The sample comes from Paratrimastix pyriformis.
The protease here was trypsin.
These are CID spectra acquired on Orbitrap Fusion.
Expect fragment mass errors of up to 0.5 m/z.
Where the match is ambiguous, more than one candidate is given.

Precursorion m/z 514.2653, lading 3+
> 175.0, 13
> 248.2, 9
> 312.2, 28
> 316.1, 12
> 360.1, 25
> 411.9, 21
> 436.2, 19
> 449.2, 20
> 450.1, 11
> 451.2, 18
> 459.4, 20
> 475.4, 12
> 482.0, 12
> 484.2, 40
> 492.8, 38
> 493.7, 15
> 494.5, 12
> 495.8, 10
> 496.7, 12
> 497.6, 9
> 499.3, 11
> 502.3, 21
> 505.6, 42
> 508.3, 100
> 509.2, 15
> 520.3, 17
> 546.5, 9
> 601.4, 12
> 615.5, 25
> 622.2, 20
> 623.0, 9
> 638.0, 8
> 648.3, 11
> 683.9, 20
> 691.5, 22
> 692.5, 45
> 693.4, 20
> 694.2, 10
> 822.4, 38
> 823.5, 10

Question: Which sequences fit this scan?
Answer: (tmt)-QTYAEAQAHHR
Estimated confidence: confident

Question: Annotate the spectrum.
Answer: 175.0 is y1+; 312.2 is y2+; 449.2 is y3+; 520.3 is y4+; 648.3 is y5+; 360.1 is y6++; 459.4 is b2+; 822.4 is b5+; 411.9 is b5++; 615.5 is b9++; 683.9 is b10++; 502.3 is y4-H2O+ or b7-H2O++; 508.3 is prec-H2O+++; 823.5 is b5+ iso1

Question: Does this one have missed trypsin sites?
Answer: None present.